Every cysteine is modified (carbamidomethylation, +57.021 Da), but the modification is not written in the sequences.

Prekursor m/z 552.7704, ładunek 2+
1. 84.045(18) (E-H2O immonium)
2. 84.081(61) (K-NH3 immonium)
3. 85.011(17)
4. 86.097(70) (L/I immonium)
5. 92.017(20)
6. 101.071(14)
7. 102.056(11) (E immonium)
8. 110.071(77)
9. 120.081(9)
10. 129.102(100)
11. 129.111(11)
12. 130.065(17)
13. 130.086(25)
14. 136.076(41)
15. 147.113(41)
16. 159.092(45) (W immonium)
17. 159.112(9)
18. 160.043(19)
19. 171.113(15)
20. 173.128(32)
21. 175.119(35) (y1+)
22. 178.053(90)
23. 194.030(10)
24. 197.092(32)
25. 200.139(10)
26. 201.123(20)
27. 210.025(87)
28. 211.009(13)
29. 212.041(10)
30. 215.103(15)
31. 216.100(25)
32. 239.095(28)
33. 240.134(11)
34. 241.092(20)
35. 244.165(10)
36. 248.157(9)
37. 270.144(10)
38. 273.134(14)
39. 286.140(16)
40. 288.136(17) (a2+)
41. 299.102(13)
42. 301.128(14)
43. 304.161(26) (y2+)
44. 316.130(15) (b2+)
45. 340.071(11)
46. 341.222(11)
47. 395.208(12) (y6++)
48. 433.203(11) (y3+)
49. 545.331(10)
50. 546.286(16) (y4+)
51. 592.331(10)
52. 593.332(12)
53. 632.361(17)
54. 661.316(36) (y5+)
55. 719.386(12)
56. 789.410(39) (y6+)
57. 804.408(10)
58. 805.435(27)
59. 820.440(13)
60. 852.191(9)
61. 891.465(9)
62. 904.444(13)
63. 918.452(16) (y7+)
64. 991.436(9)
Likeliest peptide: WEKDIEER - 0.99
Elemental formula: C48H73N13O17 | Calculated mass: 1103.5247 Da | Error: +1.4 ppm | Intensity explained: 28% | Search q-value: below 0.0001

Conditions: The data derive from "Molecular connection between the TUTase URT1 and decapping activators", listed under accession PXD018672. The sample under study is from Arabidopsis thaliana. Digest: trypsin.